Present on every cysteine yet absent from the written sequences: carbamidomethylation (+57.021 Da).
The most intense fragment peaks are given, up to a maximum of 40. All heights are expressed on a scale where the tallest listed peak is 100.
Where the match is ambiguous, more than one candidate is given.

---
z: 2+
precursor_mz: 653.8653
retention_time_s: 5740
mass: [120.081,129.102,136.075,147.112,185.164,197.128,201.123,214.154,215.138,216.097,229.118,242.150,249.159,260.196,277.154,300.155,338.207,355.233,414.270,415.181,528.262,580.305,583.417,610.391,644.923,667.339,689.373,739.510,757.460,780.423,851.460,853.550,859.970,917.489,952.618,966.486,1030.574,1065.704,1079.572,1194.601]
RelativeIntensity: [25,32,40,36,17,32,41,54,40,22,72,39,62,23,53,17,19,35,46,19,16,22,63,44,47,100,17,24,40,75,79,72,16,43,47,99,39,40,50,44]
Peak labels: y1 +K 147.112, y4 +PAV 414.270, y6 +PV 610.391, y7 +F 757.460, y8 +C 917.489, y9 +L 1030.574, b2 +IY 277.154, y1-H2O 129.102, a2 249.159, imm(F) 120.081, imm(Y) 136.075
Peptide: IYLCFPVPAVK
Match probability: 99%
Formula: C64H99N13O14S
Monoisotopic mass: 1305.7155 Da
Precursor mass error: +0.4 ppm
Intensity explained: 27%
Measured neutral mass: 1305.716 Da
Another precursor seems to contribute: LDLDALSYELR, charge 2, m/z 654.34; its peaks: b2 229.118, b5 528.262, y4 580.305, y5 667.339, y6 780.423, y7 851.460, y8 966.486, y9 1079.572, y10 1194.601

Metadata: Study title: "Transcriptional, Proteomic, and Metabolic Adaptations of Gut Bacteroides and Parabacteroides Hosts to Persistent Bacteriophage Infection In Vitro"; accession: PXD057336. The peptides result from digestion with trypsin. The instrument in this experiment was Orbitrap Exploris 480; ions were fragmented by HCD.